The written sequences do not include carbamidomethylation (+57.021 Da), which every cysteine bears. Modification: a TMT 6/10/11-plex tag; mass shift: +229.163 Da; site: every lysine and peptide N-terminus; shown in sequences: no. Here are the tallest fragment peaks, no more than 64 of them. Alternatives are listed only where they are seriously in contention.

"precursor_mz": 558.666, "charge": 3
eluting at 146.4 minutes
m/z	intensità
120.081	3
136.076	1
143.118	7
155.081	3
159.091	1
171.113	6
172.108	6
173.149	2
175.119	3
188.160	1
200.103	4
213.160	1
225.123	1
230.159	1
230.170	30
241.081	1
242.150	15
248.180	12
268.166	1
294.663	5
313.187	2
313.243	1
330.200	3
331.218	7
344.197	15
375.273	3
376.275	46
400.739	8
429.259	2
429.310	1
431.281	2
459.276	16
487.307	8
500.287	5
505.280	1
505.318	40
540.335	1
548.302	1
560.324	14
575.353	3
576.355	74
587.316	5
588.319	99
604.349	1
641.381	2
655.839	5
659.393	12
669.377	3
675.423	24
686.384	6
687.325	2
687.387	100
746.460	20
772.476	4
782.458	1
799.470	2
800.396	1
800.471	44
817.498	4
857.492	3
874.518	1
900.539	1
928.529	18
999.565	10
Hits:
#1 TQEVLQAVAEK (high)
Chemical formula: C68[13C]8H130N16[15N]2O23
Explained intensity: 85%
Bonds covered: 10 of 10
Species: Homo sapiens
Observed mass: 1672.976 Da
Interpreted peaks:
143.12: AV-CO internal
171.11: AV internal
172.11: QA-CO internal
200.10: QA internal
213.16: VL internal
230.17: tag ion
242.15: LQ internal
313.19: LQA internal
331.22: b1
376.28: y1
431.28: a2
459.28: b2
487.31: y2-H2O
505.32: y2
560.32: a3
576.36: y3
588.32: b3
659.39: a4
669.38: b4-H2O
675.42: y4
687.39: b4
746.46: y5
772.48: a5
782.46: b5-H2O
800.47: b5
857.49: y6-NH3
874.52: y6
900.54: a6
928.53: b6
999.57: b7

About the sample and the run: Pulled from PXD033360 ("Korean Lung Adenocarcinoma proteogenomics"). The analysed material came from Homo sapiens. Proteolysis was carried out with trypsin. Instrument used: Q Exactive. Fragmentation used: HCD.